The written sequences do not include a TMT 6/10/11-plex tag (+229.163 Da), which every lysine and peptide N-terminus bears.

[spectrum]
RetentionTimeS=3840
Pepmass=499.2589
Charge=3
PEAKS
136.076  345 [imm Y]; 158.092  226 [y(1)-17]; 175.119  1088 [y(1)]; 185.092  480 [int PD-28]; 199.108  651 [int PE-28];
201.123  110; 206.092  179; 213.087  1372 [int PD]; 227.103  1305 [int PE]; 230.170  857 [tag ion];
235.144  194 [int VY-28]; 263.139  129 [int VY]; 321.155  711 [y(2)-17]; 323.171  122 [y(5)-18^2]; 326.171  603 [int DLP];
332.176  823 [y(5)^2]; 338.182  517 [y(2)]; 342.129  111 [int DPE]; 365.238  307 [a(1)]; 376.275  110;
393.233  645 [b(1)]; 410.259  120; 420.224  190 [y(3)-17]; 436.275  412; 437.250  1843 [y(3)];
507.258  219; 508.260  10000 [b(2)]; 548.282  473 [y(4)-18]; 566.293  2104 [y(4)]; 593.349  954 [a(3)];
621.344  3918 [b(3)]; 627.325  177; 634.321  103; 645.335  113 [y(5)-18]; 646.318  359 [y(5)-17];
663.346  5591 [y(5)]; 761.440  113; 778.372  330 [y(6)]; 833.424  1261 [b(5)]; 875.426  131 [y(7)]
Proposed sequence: YDLPDPEVYR
Posterior probability: 0.99
Modified residues: only the fixed ones; Elemental formula: C66[13C]4H103N14[15N]O21; Mass error: -0.6 ppm; Matched intensity: 96%; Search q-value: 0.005; Neutral mass: 1494.755 Da; Order not fixed by the main ion series: none

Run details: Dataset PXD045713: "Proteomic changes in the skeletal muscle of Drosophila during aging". Sample: Drosophila melanogaster. Cleaved with trypsin. For these measurements the instrument was Orbitrap Fusion and fragmentation was done by HCD.